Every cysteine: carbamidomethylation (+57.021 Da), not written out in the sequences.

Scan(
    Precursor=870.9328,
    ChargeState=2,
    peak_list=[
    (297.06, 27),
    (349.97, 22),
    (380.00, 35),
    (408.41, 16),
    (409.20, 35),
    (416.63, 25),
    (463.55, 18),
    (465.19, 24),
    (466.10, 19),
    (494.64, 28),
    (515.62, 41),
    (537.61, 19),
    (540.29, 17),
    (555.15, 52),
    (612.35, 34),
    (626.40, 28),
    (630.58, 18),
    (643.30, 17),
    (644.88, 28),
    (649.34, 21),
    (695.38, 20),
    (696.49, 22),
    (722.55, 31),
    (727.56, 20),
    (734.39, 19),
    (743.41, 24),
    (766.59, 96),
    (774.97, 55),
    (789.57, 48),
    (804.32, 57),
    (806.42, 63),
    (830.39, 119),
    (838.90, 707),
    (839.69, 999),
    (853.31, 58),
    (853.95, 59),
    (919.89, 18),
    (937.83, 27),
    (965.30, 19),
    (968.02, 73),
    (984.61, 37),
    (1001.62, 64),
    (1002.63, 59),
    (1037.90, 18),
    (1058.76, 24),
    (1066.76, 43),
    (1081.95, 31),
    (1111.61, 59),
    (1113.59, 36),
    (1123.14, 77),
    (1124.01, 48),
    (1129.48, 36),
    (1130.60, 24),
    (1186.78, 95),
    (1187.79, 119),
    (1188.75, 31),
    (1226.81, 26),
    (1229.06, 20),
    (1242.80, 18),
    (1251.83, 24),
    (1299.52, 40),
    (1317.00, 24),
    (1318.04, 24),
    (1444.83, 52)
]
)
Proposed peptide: AGPAEEGPSGPM[+15.9949]EVLRK
Match confidence: 0.90
Next best: none in contention
PTMs: oxidation on M12 | Chemical formula: C73H121N21O26S | Theoretical neutral mass: 1739.8512 Da | Mass error: -0.1 ppm | Intensity explained: 11% | Cleavages seen: 5 of 16 | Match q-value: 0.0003 | Protein's organism: Homo sapiens | Measured neutral mass: 1739.851 Da | Stretches of unproven order: A1-A4, P8-G10, P11-E13, V14-K17
Ion assignments: 297.06 (b4), 515.62 (y4), 555.15 (b6), 612.35 (b7), 626.40 (y5-18), 853.31 (b10), 1111.61 (y10-18), 1186.78 (y11), 1444.83 (y13)

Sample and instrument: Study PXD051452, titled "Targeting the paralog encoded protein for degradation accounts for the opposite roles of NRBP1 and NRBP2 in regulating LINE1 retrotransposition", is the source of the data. Taxonomy: Homo sapiens. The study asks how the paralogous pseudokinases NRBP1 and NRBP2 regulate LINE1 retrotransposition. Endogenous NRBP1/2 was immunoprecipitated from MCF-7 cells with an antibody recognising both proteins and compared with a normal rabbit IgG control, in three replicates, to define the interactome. Sample conditions: strain: MCF-7; material: cells; extract: immunoprecipitate, in-gel trypsin digest. Protease: trypsin. MS2 resolution: low (0.5 m/z tolerance).